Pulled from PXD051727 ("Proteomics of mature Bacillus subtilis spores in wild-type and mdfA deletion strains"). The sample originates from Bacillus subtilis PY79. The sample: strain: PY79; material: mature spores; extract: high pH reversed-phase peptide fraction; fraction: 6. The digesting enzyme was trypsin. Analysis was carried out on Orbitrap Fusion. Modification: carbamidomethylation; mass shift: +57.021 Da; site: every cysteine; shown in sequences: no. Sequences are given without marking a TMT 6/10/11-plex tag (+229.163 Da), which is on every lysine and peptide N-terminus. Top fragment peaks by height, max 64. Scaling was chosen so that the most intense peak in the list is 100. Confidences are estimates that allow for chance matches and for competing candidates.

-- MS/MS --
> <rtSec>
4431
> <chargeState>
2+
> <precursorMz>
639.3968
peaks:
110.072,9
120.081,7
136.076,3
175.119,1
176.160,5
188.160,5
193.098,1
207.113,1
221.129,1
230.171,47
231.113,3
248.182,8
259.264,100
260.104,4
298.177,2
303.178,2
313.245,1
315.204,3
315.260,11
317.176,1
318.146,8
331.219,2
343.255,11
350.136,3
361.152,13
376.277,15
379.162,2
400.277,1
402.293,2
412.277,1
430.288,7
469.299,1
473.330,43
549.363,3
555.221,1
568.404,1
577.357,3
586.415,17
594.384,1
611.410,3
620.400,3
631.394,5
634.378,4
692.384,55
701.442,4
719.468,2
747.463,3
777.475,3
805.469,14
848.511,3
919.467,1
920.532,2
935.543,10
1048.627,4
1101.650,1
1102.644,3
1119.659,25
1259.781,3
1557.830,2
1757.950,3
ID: LSFDLPK
Conf.: 99%
Calculated monoisotopic mass: 1276.7797 Da; Precursor error: -0.5 ppm; Share of listed intensity explained: 52%; Bonds covered: 6 of 6; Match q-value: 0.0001; Source protein: DNA-entry nuclease inhibitor (nin, P12669); Protein positions: 97-103; Organism: Bacillus subtilis; Precursor neutral mass: 1276.779 Da
Fragment annotation: 120.081 -> immonium F; 230.171 -> whole tag; 315.260 -> a1; 343.255 -> b1; 350.136 -> internal SFD; 376.277 -> y1; 402.293 -> a2; 412.277 -> b2-H2O; 430.288 -> b2; 473.330 -> y2; 549.363 -> a3; 568.404 -> y3-H2O; 577.357 -> b3; 586.415 -> y3; 692.384 -> b4; 701.442 -> y4; 777.475 -> a5; 805.469 -> b5; 848.511 -> y5; 935.543 -> y6